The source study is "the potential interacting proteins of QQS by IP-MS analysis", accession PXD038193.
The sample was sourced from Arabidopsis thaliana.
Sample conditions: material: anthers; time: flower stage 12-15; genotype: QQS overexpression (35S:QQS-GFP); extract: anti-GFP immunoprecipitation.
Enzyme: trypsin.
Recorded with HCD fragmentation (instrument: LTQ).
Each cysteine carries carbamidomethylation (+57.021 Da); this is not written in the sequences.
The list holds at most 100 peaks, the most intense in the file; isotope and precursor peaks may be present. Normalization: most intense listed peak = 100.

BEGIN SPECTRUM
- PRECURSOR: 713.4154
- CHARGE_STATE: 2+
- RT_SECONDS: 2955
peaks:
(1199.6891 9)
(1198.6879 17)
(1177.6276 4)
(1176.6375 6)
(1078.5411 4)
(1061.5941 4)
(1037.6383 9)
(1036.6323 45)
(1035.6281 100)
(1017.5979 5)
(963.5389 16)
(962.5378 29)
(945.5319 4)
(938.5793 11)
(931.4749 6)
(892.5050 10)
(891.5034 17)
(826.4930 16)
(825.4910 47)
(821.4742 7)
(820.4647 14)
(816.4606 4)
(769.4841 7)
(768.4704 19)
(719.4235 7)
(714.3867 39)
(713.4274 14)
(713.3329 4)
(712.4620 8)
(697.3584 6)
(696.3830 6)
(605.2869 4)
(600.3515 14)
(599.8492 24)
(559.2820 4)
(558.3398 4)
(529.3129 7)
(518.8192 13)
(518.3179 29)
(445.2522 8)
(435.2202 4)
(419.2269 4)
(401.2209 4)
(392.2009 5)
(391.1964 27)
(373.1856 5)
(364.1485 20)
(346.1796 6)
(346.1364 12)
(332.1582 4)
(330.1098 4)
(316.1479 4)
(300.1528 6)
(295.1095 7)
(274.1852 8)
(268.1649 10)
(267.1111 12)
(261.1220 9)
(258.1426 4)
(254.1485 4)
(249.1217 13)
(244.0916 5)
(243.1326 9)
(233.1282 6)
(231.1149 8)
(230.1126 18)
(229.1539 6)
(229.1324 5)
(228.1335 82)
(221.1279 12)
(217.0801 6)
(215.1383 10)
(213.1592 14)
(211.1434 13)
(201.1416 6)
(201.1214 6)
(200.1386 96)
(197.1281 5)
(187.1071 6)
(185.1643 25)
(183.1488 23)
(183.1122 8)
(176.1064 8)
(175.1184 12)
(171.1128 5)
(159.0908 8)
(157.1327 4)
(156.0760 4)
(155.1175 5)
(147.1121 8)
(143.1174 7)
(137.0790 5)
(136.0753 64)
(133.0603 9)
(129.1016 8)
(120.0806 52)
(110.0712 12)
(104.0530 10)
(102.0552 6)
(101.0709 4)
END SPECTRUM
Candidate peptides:
- NIYPIGPLIVNGR, high, 99%
Mods: none
Chemical formula: C66H108N18O17
Precursor error: +1.6 ppm
Share of listed intensity explained: 57%
Cleavages seen: 9 of 12
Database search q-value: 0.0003
Observed mass: 1424.816 Da
Peak labels:
- 1035.6281: y10
- 200.1386: a2
- 228.1335: b2
- 136.0753: Imm-Y
- 825.4910: y8
- 1036.6323: y10 isotope
- 518.3179: y10^2
- 391.1964: b3
- 185.1643: IV-CO internal
- 599.8492: y11^2
- 183.1488: PI-CO internal
- 768.4704: y7
- 1198.6879: y11
- 826.4930: y8 isotope
- 600.3515: y11^2 isotope
- 213.1592: IV internal
- 211.1434: PI internal
- 518.8192: y10^2 isotope
- 175.1184: y1
- 938.5793: y9
- 268.1649: PIG internal
- 1199.6891: y11 isotope
- 1037.6383: y10 2nd isotope
- 261.1220: YP internal
- 445.2522: y4
- 143.1174: IG-CO internal
- 201.1416: a2 isotope
- 346.1796: y3
- 233.1282: YP-CO internal
- 137.0790: Imm-Y isotope
- 171.1128: IG internal
- 373.1856: b3-H2O
- 392.2009: b3 isotope
- 558.3398: y5